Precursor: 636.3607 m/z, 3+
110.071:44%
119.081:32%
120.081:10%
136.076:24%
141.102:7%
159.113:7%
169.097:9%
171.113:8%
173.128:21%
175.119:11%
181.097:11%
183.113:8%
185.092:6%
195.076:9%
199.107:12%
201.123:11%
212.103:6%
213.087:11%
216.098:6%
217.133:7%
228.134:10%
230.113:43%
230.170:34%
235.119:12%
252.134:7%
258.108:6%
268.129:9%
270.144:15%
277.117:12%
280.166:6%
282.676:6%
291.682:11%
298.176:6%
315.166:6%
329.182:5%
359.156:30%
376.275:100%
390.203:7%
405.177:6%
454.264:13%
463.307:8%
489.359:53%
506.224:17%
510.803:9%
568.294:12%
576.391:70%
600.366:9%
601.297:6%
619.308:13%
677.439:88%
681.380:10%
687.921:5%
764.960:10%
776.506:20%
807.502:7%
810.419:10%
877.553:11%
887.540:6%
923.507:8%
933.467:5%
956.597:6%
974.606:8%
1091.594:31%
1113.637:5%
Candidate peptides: {"TQEFILNSPTVTSIK(+229.16)": "99%"}
Molecular formula: C83[13C]4H144N19[15N]O27; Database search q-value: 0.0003; Observed mass: 1906.060 Da
Peak labels: 376.275 -> y1, 489.359 -> y2, 576.391 -> y3, 677.439 -> y4, 776.506 -> y5, 877.553 -> y6, 974.606 -> y7, 230.113 -> b2, 359.156 -> b3, 506.224 -> b4, 619.308 -> b5, 933.467 -> b8, 956.597 -> y7-18, 212.103 -> b2-18, 213.087 -> b2-17, 601.297 -> b5-18, 171.113 -> internal PT-28, 173.128 -> internal TV-28, 181.097 -> internal PT-18, 183.113 -> internal TV-18, 185.092 -> internal SP, 199.107 -> internal PT, 201.123 -> internal TV, 228.134 -> internal LN, 258.108 -> internal QE, 277.117 -> internal EF, 280.166 -> internal PTV-18, 298.176 -> internal PTV, 315.166 -> internal LNS, 390.203 -> internal EFI, 405.177 -> internal QEF, 120.081 -> imm F, 230.170 -> whole tag

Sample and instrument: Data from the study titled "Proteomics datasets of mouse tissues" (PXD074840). This sample is of Mus musculus origin. Conditions of this sample: strain: C57BL/6N; sex: male and female mixed in TMT set. Proteins were proteolysed with trypsin. Mass spectrometer: Orbitrap Exploris 240. Fragmentation method: HCD.